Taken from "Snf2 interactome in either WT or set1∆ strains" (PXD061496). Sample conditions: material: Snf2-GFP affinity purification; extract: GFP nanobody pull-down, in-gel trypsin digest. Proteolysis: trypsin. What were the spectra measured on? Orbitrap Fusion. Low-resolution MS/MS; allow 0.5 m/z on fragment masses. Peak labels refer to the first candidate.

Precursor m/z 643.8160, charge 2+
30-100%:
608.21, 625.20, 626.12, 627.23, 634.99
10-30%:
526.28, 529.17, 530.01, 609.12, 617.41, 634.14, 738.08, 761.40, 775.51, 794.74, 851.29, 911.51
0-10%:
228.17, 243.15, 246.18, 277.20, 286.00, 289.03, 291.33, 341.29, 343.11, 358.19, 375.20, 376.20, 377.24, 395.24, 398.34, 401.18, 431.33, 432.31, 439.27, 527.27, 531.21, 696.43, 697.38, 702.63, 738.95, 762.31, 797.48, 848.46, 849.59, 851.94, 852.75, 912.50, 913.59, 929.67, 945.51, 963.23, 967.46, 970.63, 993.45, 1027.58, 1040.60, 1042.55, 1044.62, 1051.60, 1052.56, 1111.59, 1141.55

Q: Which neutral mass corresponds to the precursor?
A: The m/z less the proton mass (1.00728), all multiplied by 2, is 1285.617 Da.

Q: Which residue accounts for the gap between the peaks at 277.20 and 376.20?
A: Observed 99.00, residue mass 99.07, matched to valine (V).

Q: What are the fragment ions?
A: 439.27 [y3], 526.28 [y4], 696.43 [y6], 797.48 [y7], 911.51 [y8], 1111.59 [y10], 277.20 [b2], 376.20 [b3], 761.40 [b7], 848.46 [b8], 358.19 [b3-H2O], 634.99 [precursor-H2O^2+], 527.27 [y4 13C], 697.38 [y6 13C], 762.31 [b7 13C], 849.59 [b8 13C], 912.50 [y8 13C]

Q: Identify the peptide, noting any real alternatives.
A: (+27.99)-FTVNTGISYEK 0.85; or anything else 0.15

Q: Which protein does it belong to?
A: Importin subunit beta-4 (KAP123, P40069), residues 656 to 666.

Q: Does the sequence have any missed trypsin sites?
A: It has none.

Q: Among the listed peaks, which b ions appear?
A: b2, b3, b7 and b8.